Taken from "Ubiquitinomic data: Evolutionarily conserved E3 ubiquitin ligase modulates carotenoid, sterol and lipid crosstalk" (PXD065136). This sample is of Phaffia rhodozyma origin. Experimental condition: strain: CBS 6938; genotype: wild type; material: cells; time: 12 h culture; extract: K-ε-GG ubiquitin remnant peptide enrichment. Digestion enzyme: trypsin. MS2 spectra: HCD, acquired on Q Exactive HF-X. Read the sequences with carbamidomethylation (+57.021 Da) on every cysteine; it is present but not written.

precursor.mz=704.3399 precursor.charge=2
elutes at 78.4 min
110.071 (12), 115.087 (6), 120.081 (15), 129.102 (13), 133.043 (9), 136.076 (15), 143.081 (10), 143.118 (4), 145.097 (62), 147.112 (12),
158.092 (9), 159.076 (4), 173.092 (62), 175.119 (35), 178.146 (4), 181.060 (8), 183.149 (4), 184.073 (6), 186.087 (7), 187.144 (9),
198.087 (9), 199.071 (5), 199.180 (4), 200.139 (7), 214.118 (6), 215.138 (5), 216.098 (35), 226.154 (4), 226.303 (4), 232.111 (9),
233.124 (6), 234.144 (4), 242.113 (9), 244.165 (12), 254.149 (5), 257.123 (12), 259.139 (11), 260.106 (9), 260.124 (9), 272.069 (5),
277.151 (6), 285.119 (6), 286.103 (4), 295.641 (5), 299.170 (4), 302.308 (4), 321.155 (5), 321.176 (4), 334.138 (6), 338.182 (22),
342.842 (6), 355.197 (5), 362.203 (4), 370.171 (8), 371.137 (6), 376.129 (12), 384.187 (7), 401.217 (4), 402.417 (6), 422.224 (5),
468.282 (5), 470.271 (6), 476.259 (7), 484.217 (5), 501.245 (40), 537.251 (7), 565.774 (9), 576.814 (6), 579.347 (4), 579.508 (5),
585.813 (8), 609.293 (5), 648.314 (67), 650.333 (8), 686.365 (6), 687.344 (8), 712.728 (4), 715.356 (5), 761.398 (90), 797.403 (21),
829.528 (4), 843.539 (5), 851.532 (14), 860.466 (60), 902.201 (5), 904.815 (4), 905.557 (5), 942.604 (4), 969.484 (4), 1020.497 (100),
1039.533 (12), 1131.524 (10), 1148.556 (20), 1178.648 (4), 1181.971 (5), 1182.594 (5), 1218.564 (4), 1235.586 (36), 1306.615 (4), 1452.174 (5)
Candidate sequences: {"TASQCVLFYYR": "99%"}
PTMs: only the fixed ones | Formula: C64H94N16O18S | Precursor mass error: -0.0 ppm | Intensity explained: 64% | Backbone bonds with an ion: 10 of 10 | Taxon: Phaffia rhodozyma | Observed mass: 1406.665 Da
Peak identities: 120.081 immonium F | 133.043 immonium C(cam) | 136.076 immonium Y | 145.097 a2 | 158.092 y1-NH3 | 159.076 int(AS) | 173.092 b2 | 175.119 y1 | 198.087 int(SQ-H2O) | 216.098 int(SQ) | 232.111 int(CV-CO) | 242.113 b3-H2O | 260.106 int(CV) | 260.124 b3 | 321.155 y2-NH3 | 338.182 y2 | 370.171 b4-H2O | 376.129 int(SQC) | 422.224 y6-NH3 2+ | 484.217 y3-NH3 | 501.245 y3 | 609.293 y9-H2O 2+ | 648.314 y4 | 761.398 y5 | 860.466 y6 | 1020.497 y7 | 1131.524 y8-NH3 | 1148.556 y8 | 1218.564 y9-NH3 | 1235.586 y9 | 1306.615 y10